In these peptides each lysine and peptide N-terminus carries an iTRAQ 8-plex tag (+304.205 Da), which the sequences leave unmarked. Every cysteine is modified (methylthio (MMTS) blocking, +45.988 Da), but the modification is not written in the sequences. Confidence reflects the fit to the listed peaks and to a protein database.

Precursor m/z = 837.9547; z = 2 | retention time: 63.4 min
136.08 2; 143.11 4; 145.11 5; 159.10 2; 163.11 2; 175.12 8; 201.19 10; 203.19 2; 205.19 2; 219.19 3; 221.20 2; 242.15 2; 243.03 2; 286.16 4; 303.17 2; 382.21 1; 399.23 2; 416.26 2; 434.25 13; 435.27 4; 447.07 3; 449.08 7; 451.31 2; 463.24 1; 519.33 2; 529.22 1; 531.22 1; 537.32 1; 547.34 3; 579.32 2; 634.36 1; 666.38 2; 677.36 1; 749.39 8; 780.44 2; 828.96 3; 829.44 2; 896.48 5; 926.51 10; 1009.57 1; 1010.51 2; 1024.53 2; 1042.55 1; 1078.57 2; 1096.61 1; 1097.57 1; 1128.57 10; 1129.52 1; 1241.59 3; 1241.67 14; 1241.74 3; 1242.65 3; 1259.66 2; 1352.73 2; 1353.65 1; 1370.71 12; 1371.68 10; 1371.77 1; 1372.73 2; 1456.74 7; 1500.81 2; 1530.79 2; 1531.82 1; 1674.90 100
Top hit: ELSDFISYLQR
Estimated confidence: secure
Mods: only the fixed ones
Calculated monoisotopic mass: 1673.8931 Da
Explained intensity: 62%
Backbone bonds with an ion: 9 of 10
Protein match: Protein disulfide-isomerase A3 (PDIA3, P30101)
Residues: 472-482
Observed mass: 1673.895 Da
Order not fixed by the main ion series: S3-D4
Assignments:
y1+ 175.12
y2-NH3+ 286.16
y3-NH3+ 399.23
y3+ 416.26
b1+ 434.25
b2+ 547.34
y4+ 579.32
b4+ 749.39
parent-H2O++ 828.96
parent-NH3++ 829.44
b5+ 896.48
y7+ 926.51
b6+ 1009.57
y8-NH3+ 1024.53
b7-H2O+ 1078.57
y9+ 1128.57
y10+ 1241.67
b8+ 1259.66
b9+ 1372.73
b10+ 1500.81
parent+ 1674.90

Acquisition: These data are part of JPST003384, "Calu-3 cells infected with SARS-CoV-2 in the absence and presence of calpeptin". The sample was taken from Homo sapiens. The proteins had been digested by trypsin. Instrument | TripleTOF 5600.